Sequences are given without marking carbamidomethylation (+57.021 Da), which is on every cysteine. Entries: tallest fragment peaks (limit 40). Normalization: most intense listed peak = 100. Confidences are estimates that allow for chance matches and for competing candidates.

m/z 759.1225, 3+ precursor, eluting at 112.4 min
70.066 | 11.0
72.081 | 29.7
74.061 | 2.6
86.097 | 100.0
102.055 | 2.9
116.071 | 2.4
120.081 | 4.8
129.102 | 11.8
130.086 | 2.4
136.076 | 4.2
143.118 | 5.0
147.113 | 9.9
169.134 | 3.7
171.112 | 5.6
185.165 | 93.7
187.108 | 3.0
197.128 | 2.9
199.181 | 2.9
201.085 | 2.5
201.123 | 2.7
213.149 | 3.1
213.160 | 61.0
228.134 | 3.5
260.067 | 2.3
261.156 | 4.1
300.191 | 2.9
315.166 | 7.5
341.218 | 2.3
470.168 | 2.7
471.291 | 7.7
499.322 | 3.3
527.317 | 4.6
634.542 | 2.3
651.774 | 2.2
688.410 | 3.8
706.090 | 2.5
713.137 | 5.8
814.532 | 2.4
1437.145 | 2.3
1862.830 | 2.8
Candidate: IVSGGLINLKPLLTHTFPLNK, 90%
PTMs: none | Chemical formula: C107H179N27O27 | Error: -0.3 ppm | Explained intensity: 88% | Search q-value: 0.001 | Source protein: L-arabinitol 4-dehydrogenase (CNAG_01949, J9VZN8) | Taxon: Cryptococcus neoformans | Neutral mass: 2274.346 Da
Fragment ions: {"immonium P": 70.07, "immonium V": 72.08, "y1^2": 74.06, "immonium L/I": 86.10, "immonium F": 120.08, "y1-H2O": 129.10, "y1-NH3": 130.09, "internal GL-CO": 143.12, "y1": 147.11, "internal GL": 171.11, "a2": 185.17, "internal VS": 187.11, "b2": 213.16, "internal IN": 228.13, "y2": 261.16, "b3": 300.19, "internal SGGL": 315.17, "internal LIN": 341.22, "y4": 471.29, "a6": 499.32, "b6": 527.32, "y19^3": 688.41}

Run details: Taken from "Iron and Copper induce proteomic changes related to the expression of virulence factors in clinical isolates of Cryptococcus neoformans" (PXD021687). Sample origin: Cryptococcus neoformans VNI. Sample details: strain: clinical isolate 2807 (VNI); material: cytoplasmic protein extract of yeast cells; medium: minimal medium. Digestion was done with trypsin. Instrument = Q Exactive HF.